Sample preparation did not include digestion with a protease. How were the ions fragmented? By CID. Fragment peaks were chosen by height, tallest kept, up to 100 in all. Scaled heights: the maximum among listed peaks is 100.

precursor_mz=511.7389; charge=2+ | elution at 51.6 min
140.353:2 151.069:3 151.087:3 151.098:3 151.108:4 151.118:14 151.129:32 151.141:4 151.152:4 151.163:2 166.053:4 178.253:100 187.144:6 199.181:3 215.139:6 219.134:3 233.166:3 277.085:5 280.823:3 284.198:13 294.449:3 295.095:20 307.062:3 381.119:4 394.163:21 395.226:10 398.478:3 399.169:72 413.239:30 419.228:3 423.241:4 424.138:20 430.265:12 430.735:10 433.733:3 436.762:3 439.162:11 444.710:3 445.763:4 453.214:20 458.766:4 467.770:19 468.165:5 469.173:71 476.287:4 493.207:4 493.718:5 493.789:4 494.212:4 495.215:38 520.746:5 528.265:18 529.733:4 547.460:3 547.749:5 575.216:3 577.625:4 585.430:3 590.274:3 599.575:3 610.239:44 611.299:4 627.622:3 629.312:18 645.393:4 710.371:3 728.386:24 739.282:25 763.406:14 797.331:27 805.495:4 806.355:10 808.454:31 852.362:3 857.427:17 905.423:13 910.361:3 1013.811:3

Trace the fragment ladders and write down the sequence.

In neutral form, the 2+ precursor at m/z 511.7389 has a mass of 1021.463 Da.

y ions, from the C-terminus, starting at water plus a proton (19.018):
y1 166.053: +147.035 = M(+15.99)
y2 295.095: +129.042 = E
y3 394.163: +99.068 = V
y4 495.215: +101.052 = T
y5 610.239: +115.024 = D
y6 739.282: +129.043 = E
y7 852.362: +113.080 = L/I
Whole peptide (MH+) minus the last y ion: 170.11 = perhaps A + V, or G + L/I (order unknown)

b series from the N-terminal end, starting value H+ (1.007):
b? 284.198: +283.191 = residues left unassigned
b? 413.239: +129.041 = E
b? 528.265: +115.026 = D
b? 629.312: +101.047 = T
b? 728.386: +99.074 = V
b? 857.427: +129.041 = E
Difference between MH+ less water and the last b ion: 147.03 = M(+15.99)

These steps get as far as <gap 170.11>LEDTVEM[+15.9949], leaving the gaps open. Read L as L or I.

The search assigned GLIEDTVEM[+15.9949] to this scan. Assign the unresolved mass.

- GL: calculated 170.106, observed 170.11
The whole peptide comes to 1021.464 Da, against 1021.463 measured.

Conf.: secure
Assigned peaks:
166.053,y1
277.085,y2-H2O
284.198,b3
295.095,y2
394.163,y3
395.226,b4-H2O
413.239,b4
495.215,y4
528.265,b5
610.239,y5
611.299,b6-H2O
629.312,b6
710.371,b7-H2O
728.386,b7
739.282,y6
852.362,y7
857.427,b8